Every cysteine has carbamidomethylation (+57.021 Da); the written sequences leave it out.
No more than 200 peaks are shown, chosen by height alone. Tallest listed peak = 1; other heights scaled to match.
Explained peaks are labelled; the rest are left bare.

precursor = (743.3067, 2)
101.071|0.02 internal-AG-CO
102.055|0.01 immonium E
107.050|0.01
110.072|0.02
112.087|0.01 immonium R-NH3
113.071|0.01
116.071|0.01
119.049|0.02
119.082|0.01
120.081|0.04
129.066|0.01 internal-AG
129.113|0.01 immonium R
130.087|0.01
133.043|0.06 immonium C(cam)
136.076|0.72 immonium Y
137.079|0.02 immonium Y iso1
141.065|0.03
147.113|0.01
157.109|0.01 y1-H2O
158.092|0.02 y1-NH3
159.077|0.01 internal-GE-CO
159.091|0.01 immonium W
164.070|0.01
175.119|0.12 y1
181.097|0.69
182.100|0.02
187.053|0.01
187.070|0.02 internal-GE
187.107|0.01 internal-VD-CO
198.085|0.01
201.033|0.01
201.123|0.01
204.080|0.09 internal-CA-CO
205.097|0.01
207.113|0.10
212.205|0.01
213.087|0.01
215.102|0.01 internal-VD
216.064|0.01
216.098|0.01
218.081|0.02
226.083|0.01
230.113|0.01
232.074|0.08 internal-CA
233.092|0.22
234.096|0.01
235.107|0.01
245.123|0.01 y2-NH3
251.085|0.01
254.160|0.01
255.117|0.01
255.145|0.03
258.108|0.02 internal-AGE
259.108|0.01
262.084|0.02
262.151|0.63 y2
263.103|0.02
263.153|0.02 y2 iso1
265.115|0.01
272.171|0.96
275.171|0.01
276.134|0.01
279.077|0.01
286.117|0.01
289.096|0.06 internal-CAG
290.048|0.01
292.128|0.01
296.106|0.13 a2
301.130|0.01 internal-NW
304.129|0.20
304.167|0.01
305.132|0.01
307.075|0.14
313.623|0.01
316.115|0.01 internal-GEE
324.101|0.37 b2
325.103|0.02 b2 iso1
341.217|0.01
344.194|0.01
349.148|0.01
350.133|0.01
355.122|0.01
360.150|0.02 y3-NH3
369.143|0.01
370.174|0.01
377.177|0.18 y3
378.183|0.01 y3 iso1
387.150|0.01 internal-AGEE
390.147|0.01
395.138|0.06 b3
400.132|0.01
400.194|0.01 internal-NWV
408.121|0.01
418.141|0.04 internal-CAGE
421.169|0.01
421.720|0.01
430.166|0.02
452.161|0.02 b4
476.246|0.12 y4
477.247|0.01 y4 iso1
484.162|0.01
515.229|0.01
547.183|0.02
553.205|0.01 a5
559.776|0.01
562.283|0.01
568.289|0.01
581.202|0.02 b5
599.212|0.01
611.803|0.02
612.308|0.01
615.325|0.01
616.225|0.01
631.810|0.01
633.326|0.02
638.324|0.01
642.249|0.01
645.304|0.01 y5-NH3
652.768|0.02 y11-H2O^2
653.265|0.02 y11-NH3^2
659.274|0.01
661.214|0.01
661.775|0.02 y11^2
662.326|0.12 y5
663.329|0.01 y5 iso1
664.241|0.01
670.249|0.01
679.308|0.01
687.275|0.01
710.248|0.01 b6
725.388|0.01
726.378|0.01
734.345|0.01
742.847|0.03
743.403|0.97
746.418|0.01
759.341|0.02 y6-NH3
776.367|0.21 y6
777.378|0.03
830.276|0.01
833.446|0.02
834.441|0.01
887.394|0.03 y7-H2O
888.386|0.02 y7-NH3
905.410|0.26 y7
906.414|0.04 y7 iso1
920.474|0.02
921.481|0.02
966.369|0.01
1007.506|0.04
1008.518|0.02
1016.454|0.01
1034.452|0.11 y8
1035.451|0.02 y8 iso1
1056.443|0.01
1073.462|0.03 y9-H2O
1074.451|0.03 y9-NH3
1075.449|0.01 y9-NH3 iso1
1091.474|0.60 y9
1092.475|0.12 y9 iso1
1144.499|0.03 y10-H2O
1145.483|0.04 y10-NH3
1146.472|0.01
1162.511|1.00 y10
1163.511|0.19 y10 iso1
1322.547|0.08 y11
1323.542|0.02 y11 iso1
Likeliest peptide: YCAGEENWVDSR
ID confidence: 99%
Modifications: only the fixed ones | Formula: C62H88N18O23S | Explained intensity: 58% | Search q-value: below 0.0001

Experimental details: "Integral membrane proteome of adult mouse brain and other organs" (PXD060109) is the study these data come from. The sample material stems from Mus musculus. Sample conditions: genotype: wild type; material: kidney; extract: integral membrane fraction (carbonate-extracted); time: adult. Protein digestion was performed with trypsin.